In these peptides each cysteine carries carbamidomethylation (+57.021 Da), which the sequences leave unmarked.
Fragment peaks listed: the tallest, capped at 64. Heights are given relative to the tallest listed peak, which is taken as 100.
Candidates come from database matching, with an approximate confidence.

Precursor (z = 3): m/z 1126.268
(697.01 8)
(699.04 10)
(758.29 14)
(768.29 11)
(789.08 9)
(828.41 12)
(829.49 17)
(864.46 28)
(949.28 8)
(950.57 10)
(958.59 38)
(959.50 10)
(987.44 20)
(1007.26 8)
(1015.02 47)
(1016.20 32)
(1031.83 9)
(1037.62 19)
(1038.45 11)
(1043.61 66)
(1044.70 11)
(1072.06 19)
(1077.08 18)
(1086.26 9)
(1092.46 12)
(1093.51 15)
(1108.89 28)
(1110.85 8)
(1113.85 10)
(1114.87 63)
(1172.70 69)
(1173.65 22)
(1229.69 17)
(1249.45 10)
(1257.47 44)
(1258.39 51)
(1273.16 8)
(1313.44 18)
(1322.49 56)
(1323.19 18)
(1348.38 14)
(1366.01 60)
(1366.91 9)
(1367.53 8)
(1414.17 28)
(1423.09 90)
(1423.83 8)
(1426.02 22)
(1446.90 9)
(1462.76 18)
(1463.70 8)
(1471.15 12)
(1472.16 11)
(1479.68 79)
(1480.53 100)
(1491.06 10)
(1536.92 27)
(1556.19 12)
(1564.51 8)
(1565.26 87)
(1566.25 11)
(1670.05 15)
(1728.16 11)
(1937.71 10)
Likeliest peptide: TFGLNNSEGLTTLLTSPDKEAADVINKIEGTK (prob. 0.99)
Mods: none; Theoretical neutral mass: 3375.7409 Da; Matched intensity: 44%; Species: Trichococcus patagoniensis; Neutral mass: 3375.782 Da; Order not shown by the fragments: T1-F2, G3-L4, G9-L10, T11-L13, T15-S16, P17-K32
Annotation: 864.46 [y16²⁺], 958.59 [y18²⁺], 1015.02 [y19²⁺], 1172.70 [y22²⁺], 1257.47 [y24²⁺], 1322.49 [y25²⁺], 1366.01 [y26²⁺], 1423.09 [y27²⁺], 1479.68 [y28²⁺], 1043.61 [y30³⁺], 1313.44 [y25-H2O²⁺], 1565.26 [b30²⁺ or y30²⁺]

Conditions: Sample organism: Trichococcus patagoniensis. Recorded for this sample: strain: DSM 18806T; material: cells; treatment: growth at 0 °C; extract: French press lysate, in-gel tryptic digest; fraction: gel slice c. Peptides were produced with trypsin as the protease. Precursors were fragmented using CID; instrument: LTQ Orbitrap. The fragment scans are low resolution (about ±0.5 m/z).